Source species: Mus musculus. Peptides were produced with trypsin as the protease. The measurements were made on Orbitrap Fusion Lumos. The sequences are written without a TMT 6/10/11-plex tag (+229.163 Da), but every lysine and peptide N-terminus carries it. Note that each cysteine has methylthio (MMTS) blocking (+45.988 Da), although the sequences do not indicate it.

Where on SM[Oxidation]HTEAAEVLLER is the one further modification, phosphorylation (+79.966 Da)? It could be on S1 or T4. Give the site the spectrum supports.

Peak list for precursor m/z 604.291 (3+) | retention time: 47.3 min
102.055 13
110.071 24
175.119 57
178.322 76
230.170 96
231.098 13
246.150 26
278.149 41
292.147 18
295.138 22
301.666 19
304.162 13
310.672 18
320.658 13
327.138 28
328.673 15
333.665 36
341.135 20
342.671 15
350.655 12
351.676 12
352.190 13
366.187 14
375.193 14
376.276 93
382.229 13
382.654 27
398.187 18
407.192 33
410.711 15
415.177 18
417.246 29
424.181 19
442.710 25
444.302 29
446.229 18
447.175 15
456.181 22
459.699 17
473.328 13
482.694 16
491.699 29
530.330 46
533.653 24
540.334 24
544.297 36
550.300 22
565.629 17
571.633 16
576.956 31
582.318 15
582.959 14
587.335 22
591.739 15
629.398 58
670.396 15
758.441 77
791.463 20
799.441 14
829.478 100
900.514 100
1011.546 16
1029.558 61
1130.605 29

site: S1 | peptide: S[Phospho]M[Oxidation]HTEAAEVLLER. Take b3++ at 341.135 and y10+ at 1130.605: this evidence fits S1 and not T4.

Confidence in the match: high
Ions assigned: y8+ (900.51), y7+ (829.48), intact tag (230.17), y6+ (758.44), y9+ (1029.56), y5+ (629.40), y1+ (175.12), y4+ (530.33), b5-H3PO4++ (407.19), y10+ (1130.61), b6++ (491.70), y3+ (417.25), b4-H2O++ (382.65), b6-H3PO4++ (442.71), imm H (110.07), b5++ (456.18), b3++ (341.14), b2-H3PO4+ (446.23), b3-H3PO4++ (292.15), parent-H3PO4+++ (571.63), b6-H2O++ (482.69), y9-H2O+ (1011.55), b5-H2O++ (447.18), b4-H3PO4++ (342.67), b8++ (591.74), parent-CH4SO+++ (582.96), int TE (231.10), imm E (102.06), y2+ (304.16)